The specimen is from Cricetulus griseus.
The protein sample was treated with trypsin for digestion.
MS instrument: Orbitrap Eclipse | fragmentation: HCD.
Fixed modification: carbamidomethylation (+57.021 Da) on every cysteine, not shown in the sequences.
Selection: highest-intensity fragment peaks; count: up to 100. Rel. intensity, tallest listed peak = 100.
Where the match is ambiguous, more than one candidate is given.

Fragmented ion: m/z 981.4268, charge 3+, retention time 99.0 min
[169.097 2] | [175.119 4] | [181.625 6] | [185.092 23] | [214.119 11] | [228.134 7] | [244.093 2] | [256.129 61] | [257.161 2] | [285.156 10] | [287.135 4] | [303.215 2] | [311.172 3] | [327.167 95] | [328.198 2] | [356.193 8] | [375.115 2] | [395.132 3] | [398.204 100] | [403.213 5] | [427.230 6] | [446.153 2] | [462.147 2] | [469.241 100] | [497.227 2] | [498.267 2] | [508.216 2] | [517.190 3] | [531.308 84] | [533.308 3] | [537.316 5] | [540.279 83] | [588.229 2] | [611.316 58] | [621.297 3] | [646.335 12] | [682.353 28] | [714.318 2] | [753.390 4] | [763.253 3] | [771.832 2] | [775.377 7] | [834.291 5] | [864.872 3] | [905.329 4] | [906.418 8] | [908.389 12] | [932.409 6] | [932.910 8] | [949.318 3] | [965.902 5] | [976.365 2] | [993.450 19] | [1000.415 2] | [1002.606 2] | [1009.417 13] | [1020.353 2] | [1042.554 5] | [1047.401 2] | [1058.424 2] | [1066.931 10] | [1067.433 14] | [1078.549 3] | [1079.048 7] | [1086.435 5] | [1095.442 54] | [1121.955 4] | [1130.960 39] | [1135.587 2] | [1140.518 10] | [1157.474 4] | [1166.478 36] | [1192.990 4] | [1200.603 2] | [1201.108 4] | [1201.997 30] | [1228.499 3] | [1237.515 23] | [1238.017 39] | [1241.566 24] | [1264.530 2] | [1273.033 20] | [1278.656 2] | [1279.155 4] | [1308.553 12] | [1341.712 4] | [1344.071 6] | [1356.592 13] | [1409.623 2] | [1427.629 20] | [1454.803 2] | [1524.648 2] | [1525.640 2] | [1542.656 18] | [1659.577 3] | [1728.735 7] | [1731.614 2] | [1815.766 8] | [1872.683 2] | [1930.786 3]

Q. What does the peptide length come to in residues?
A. It contains 29 residues.

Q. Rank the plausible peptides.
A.
#1 (+42.01)-AAAAAAAAAAGDSDSWDADTFSMEDPMRK, probability 99%

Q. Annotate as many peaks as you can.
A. 185.092 [b2]; 214.119 [AAA internal]; 228.134 [a3]; 244.093 [AGD internal]; 256.129 [b3]; 285.156 [AAAA internal]; 303.215 [y2]; 327.167 [b4]; 375.115 [GDSD internal]; 398.204 [b5]; 469.241 [b6]; 497.227 [y8^2+]; 531.308 [y4]; 540.279 [b7]; 611.316 [b8]; 646.335 [y5]; 682.353 [b9]; 714.318 [y12^2+]; 753.390 [b10]; 771.832 [y13^2+]; 775.377 [y6]; 864.872 [y14^2+]; 906.418 [y7]; 908.389 [y15^2+]; 965.902 [y16^2+]; 993.450 [y8]; 1000.415 [y17-H2O^2+]; 1009.417 [y17^2+]; 1058.424 [y18-NH3^2+]; 1066.931 [y18^2+]; 1067.433 [y18^2+ M+1]; 1086.435 [y19-H2O^2+]; 1095.442 [y19^2+]; 1121.955 [y20-H2O^2+]; 1130.960 [y20^2+]; 1140.518 [y9]; 1157.474 [y21-H2O^2+]; 1166.478 [y21^2+]; 1192.990 [y22-H2O^2+]; 1201.997 [y22^2+]; 1237.515 [y23^2+]; 1238.017 [y23^2+ M+1]; 1241.566 [y10]; 1264.530 [y24-NH3^2+]; 1273.033 [y24^2+]; 1308.553 [y25^2+]; 1344.071 [y26^2+]; 1356.592 [y11]; 1409.623 [y12-H2O]; 1427.629 [y12]; 1524.648 [y13-H2O]; 1525.640 [y13-NH3]; 1542.656 [y13]; 1728.735 [y14]; 1815.766 [y15]; 1930.786 [y16]

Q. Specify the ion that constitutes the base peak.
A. It is b6 at m/z 469.241: the first 6 residues (AAAAAA), charge 1+.

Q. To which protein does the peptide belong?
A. Eukaryotic translation initiation factor 3 subunit J (Eif3j, A0A8C2LMG5), residues 2 to 30.

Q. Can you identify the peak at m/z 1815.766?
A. At m/z 1815.766 the ion is y15, which denotes the last 15 residues (SWDADTFSMEDPMRK), charge 1+.

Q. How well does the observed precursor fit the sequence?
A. Calculated m/z: 981.4238; error: +3.1 ppm.